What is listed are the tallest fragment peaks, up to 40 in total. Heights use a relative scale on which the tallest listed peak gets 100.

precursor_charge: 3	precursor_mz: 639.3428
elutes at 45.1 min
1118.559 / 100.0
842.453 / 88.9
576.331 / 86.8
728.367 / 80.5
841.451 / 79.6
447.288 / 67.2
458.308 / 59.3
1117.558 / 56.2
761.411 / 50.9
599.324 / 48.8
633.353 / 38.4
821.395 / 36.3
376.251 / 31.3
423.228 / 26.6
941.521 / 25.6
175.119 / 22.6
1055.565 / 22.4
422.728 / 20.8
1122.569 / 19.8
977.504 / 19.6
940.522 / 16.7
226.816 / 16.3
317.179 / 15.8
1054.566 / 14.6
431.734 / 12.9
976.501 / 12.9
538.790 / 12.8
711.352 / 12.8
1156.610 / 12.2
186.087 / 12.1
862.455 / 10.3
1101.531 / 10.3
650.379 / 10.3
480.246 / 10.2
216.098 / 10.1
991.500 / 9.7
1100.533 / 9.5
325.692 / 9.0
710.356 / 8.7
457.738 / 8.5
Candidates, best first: {"(tmtpro)-AAEGQTNVIESSHLR": 0.99}
Elemental formula: C74[13C]7H135N23[15N]2O28
Monoisotopic mass: 1915.0084 Da
Mass error: -1.0 ppm
Matched intensity: 49%
Cleavages seen: 11 of 14
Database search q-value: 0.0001
Precursor neutral mass: 1915.007 Da
Annotated peaks: 175.119: y1+ | 599.324: y5+ | 728.367: y6+ | 841.451: y7+ | 940.522: y8+ | 1054.566: y9+ | 376.251: b1+ | 447.288: b2+ | 576.331: b3+ | 633.353: b4+ | 761.411: b5+ | 862.455: b6+ | 976.501: b7+ | 710.356: y6-H2O+ | 186.087: GQ internal | 216.098: TN internal

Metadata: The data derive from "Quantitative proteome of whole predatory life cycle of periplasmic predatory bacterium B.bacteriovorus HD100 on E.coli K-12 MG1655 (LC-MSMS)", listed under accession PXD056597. Material from Bdellovibrio bacteriovorus HD100 was analysed. The sample: strain: HD100 and K-12 MG1655; material: cell pellet; genotype: wild type; medium: Ca/HEPES buffer. Protease for the digest: trypsin. For these measurements the instrument was Orbitrap Fusion Lumos.